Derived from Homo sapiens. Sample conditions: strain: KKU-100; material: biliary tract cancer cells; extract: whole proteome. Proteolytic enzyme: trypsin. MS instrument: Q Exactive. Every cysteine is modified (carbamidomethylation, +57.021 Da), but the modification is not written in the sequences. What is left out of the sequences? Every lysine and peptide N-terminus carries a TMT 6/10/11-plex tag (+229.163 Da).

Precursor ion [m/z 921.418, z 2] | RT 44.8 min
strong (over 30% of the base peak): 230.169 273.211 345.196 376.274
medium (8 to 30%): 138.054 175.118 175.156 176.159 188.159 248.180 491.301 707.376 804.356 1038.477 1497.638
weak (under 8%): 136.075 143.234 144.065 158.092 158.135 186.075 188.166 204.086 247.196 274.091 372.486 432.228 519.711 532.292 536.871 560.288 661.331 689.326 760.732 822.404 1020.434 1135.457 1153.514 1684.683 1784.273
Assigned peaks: 376.274 y1 +K | 491.301 y2 +D | 707.376 y4 +SE | 822.404 y5 +D | 1038.477 y7 +SE | 1153.514 y8 +D | 1497.638 y11 +SQE | 345.196 b1 +N(deam) | 432.228 b2 +S | 560.288 b3 +Q | 689.326 b4 +E | 804.356 b5 +D | 1020.434 b7 +SE | 1135.457 b8 +D | 532.292 a3 | 661.331 a4 | 230.169 tag ion
Top candidate: N(deam)SQEDSEDSEDK [confident, 99%]
Formula: C67[13C]8H118N16[15N]2O35 | Share of listed intensity explained: 67% | Bond coverage: 9 of 11 | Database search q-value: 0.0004 | Protein's organism: Homo sapiens